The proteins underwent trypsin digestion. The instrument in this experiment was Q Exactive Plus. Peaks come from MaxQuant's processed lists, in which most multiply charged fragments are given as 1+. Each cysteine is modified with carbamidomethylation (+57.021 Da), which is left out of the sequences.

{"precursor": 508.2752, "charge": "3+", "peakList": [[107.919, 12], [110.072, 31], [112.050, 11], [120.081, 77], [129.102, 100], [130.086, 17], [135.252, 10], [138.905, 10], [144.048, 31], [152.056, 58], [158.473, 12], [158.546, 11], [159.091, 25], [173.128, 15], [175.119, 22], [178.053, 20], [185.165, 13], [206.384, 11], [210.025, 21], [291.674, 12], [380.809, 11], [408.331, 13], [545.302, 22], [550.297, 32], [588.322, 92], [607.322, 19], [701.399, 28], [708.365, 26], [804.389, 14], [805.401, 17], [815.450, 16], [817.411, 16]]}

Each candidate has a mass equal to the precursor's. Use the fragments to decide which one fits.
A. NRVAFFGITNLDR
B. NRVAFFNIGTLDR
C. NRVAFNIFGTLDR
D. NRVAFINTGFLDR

NRVAFINTGFLDR, candidate D.

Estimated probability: 0.99
Fragment matches: {"175.119": "y1", "550.297": "y4", "607.322": "y5", "708.365": "y6", "588.322": "b5", "701.399": "b6", "815.450": "b7", "804.389": "y7-H2O", "120.081": "imm F"}